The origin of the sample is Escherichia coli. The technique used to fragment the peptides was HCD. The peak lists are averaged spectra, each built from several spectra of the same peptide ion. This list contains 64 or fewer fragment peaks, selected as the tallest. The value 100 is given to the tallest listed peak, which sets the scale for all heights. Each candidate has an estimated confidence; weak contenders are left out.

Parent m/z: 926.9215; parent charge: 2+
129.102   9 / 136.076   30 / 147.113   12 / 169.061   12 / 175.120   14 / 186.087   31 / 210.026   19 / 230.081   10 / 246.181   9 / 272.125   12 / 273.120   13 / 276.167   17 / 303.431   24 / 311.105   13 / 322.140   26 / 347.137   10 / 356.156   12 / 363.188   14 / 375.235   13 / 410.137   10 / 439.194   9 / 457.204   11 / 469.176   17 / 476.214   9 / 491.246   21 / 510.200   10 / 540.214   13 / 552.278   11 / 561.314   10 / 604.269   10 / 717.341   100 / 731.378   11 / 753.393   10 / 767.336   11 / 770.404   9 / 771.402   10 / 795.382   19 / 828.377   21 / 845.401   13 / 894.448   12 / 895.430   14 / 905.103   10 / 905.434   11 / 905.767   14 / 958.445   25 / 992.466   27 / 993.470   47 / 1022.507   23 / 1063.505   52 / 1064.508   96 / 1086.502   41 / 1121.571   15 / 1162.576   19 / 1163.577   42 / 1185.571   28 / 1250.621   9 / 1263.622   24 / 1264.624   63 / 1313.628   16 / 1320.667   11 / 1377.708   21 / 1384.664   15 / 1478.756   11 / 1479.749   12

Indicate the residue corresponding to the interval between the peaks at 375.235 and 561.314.
The observed gap, 186.079, agrees with the residue mass of tryptophan (W), 186.079.

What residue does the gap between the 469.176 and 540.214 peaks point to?
The difference is 71.038, which corresponds to alanine (A), residue mass 71.037.

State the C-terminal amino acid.
Arginine, written R.

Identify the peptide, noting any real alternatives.
SAYM(ox)AQVQYSM(ox)WVTR
Match probability: 99%

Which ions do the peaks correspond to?
y1+ = 175.12, y2+ = 276.17, y3+ = 375.24, y4+ = 561.31, y6+ = 795.38, y7+ = 958.45, y8+ = 1086.50, y9+ = 1185.57, y10+ = 1313.63, y11+ = 1384.66, b3+ = 322.14, b4+ = 469.18, b5+ = 540.21, b7+ = 767.34, y6-CH4SO+ = 731.38, y7-CH4SO+ = 894.45, y8-CH4SO+ = 1022.51, y9-CH4SO+ = 1121.57, y11-CH4SO+ = 1320.67, b5-CH4SO+ = 476.21, b6-CH4SO+ = 604.27, int M(ox)AQ = 347.14, int YM(ox)AQ = 510.20, Imm-Y = 136.08

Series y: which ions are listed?
y1, y2, y3, y4, y6, y7, y8, y9, y10 and y11.

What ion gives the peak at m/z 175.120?
You are looking at y1+ at m/z 175.120, which corresponds to the last residue (R), charge 1+.

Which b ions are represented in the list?
b3, b4, b5 and b7.

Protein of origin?
Putative uncharacterized protein ExoD (exoD, P75717), residues 13 to 27.